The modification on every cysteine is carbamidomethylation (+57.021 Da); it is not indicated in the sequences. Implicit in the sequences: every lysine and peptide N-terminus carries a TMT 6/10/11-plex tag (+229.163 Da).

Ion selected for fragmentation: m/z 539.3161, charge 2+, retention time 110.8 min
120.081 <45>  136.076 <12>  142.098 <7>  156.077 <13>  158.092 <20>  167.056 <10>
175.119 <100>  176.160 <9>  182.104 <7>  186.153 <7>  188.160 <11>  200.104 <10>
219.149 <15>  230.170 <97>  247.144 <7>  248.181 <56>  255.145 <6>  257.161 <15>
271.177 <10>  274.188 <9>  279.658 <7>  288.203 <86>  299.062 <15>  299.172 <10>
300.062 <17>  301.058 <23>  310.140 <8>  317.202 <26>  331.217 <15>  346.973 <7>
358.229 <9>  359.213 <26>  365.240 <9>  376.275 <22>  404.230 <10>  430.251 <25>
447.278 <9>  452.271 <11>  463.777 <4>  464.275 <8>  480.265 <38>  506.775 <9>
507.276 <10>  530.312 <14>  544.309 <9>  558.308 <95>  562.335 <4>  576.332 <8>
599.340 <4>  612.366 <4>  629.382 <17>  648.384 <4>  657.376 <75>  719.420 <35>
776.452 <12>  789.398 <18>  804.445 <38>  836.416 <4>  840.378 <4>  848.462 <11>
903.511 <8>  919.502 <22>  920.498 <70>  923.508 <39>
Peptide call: EAQVFVR (0.99)
Modified residues: only the fixed ones
Chemical formula: C46[13C]4H81N12[15N]O13
Monoisotopic mass: 1076.6181 Da
Cleavages seen: 6 of 6
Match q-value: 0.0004
Protein: Protein unc-13 homolog D (UNC13D, Q70J99)
Species: Homo sapiens
Precursor neutral mass: 1076.618 Da
Order not fixed by the main ion series: none
Ion assignments: 175.119 is y1, 274.188 is y2, 648.384 is y5, 719.420 is y6, 359.213 is b1, 430.251 is b2, 558.308 is b3, 657.376 is b4, 804.445 is b5, 903.511 is b6, 158.092 is y1-NH3, 257.161 is y2-NH3, 404.230 is y3-NH3, 331.217 is a1, 629.382 is a4, 776.452 is a5, 530.312 is precursor-H2O^2, 299.172 is int(AQV), 120.081 is immonium F, 230.170 is intact tag

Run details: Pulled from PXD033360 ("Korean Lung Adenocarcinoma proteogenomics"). The sample was obtained from Homo sapiens. Experimental condition: material: lung tissue; clinical group: never-smoker lung adenocarcinoma without EGFR or ALK alteration; extract: tryptic peptides, high-pH reversed-phase fraction, global proteome; fraction: 8. Digestion: trypsin. The mass spectrometer used was Q Exactive, with HCD as the fragmentation method.